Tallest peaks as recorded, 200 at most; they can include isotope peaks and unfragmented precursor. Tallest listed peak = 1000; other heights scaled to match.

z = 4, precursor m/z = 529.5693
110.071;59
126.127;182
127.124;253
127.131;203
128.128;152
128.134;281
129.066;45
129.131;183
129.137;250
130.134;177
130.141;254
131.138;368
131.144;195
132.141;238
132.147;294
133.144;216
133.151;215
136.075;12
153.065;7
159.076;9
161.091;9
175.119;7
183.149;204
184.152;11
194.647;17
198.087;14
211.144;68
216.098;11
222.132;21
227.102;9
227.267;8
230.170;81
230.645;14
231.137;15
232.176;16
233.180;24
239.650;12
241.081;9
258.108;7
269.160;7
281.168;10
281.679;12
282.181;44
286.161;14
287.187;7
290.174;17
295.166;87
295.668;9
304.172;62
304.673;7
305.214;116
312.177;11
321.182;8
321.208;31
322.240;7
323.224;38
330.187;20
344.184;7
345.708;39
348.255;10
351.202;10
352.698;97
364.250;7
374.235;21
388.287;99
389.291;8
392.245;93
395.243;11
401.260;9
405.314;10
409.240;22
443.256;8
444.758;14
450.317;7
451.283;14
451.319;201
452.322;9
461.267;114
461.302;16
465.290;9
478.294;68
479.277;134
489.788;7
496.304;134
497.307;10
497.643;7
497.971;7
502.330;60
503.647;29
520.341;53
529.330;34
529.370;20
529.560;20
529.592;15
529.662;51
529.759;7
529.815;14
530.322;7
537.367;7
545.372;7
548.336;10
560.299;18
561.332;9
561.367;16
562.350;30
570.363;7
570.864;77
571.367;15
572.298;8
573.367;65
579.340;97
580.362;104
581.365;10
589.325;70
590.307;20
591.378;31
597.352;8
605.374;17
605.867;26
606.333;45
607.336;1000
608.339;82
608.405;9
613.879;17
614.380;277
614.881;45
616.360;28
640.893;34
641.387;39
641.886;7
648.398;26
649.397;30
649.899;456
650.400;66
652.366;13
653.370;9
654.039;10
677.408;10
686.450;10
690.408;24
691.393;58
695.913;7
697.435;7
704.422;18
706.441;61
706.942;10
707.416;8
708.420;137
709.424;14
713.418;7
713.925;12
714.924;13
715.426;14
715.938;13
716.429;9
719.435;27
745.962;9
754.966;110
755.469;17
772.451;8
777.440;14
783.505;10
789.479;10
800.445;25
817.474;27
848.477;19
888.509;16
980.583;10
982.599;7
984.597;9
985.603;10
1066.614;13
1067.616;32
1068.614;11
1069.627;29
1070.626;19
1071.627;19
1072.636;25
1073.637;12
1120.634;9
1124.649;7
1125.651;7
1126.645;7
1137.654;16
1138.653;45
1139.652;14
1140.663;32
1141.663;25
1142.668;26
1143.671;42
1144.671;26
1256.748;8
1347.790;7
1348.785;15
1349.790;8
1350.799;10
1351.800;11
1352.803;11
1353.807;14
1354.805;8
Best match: (tmtpro)-SSQPLASK(tmtpro)QEK(tmtpro)
Assignment confidence: 99%
Modified residues: a TMTpro tag on the N-terminus, a TMTpro tag on K8 and a TMTpro tag on K11
Precursor mass error: -1.7 ppm
Bonds covered: 10 of 10
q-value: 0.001
Protein: High mobility group protein HMG-I/HMG-Y (HMGA1, P17096)
Species: Homo sapiens
Precursor neutral mass: 2114.248 Da
Order taken from the database: none
Peak identities: 126.13 [reporter] | 127.12 [reporter] | 127.13 [reporter] | 128.13 [reporter] | 128.13 [reporter] | 129.13 [reporter] | 129.14 [reporter] | 130.13 [reporter] | 130.14 [reporter] | 131.14 [reporter] | 131.14 [reporter] | 132.14 [reporter] | 132.15 [reporter] | 133.14 [reporter] | 133.15 [reporter] | 159.08 [int(AS)] | 183.15 [int(PL-CO)] | 184.15 [int(PL-CO) iso1] | 198.09 [int(SQ-H2O)] | 211.14 [int(PL)] | 216.10 [int(SQ)] | 258.11 [int(QE)] | 281.68 [y2-H2O++] | 282.18 [int(PLA)] | 305.21 [intact tag] | 345.71 [y3-H2O++] | 364.25 [a1+] | 392.25 [b1+] | 451.28 [a2+] | 451.32 [y1+] | 452.32 [y1+ iso1] | 461.27 [b2-H2O+] | 479.28 [b2+] | 502.33 [int(SK(tmtpro)-H2O)] | 503.65 [y8+++] | 520.34 [int(SK(tmtpro))] | 561.37 [int(K(tmtpro)Q)] | 562.35 [y2-H2O+] | 570.86 [y4++] | 571.37 [y4++ iso1] | 573.37 [int(ASK(tmtpro)-H2O)] | 579.34 [a3+] | 580.36 [y2+] | 581.37 [y2+ iso1] | 589.33 [b3-H2O+] | 590.31 [b3-NH3+] | 591.38 [int(ASK(tmtpro))] | 605.37 [y5-H2O++] | 605.87 [y5-NH3++] | 607.34 [b3+] | 608.34 [b3+ iso1] | 614.38 [y5++] | 614.88 [y5++ iso1] | 640.89 [y6-H2O++] | 641.39 [y6-NH3++] | 641.89 [y6-NH3++ iso1] | 648.40 [int(SK(tmtpro)Q)] | 649.90 [y6++] | 650.40 [y6++ iso1] | 690.41 [y3-H2O+] | 691.39 [y3-NH3+] | 695.91 [b8-NH3++] | 697.44 [y7-H2O++] | 704.42 [b8++] | 706.44 [y7++] | 706.94 [y7++ iso1] | 708.42 [y3+] | 709.42 [y3+ iso1] | 719.44 [int(ASK(tmtpro)Q)] | 745.96 [y8-H2O++] | 754.97 [y8++] | 755.47 [y8++ iso1] | 777.44 [int(SK(tmtpro)QE)] | 789.48 [a5+] | 800.45 [b5-NH3+] | 817.47 [b5+] | 888.51 [b6+]

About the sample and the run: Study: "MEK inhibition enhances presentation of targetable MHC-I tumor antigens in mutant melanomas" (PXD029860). Biological source: Homo sapiens. The proteins had been digested by trypsin. The spectra come from Orbitrap Exploris 480, and fragmentation was by HCD.